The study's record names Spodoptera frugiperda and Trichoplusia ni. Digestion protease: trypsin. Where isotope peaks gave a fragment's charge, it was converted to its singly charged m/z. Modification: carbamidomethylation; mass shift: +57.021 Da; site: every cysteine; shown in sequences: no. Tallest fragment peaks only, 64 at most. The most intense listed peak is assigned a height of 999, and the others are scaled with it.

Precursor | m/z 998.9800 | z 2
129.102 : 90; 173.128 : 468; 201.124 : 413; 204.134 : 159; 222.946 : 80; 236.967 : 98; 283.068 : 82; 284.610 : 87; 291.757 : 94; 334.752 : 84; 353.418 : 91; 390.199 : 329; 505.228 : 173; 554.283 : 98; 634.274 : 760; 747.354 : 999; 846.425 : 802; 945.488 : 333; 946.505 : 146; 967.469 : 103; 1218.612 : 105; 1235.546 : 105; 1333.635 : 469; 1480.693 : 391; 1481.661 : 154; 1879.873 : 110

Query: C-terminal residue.
Residue: lysine (K).

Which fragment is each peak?
- 204.134: y2
- 390.199: y4
- 505.228: y5
- 634.274: y6
- 747.354: y7
- 846.425: y8
- 945.488: y9
- 1218.612: y11
- 1333.635: y12
- 1480.693: y13
- 201.124: b2
- 129.102: y1-H2O
- 173.128: a2

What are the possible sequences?
SLTSQFDCLVVLEDGEGK (very high)

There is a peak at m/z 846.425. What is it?
Identity of m/z 846.425: y8 - the last 8 residues (VLEDGEGK), charge 1+.

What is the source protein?
peptidylprolyl isomerase (LOC113509019, A0A7E5X637, Trichoplusia ni), residues 436 to 453.

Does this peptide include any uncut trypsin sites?
Missed sites: 0.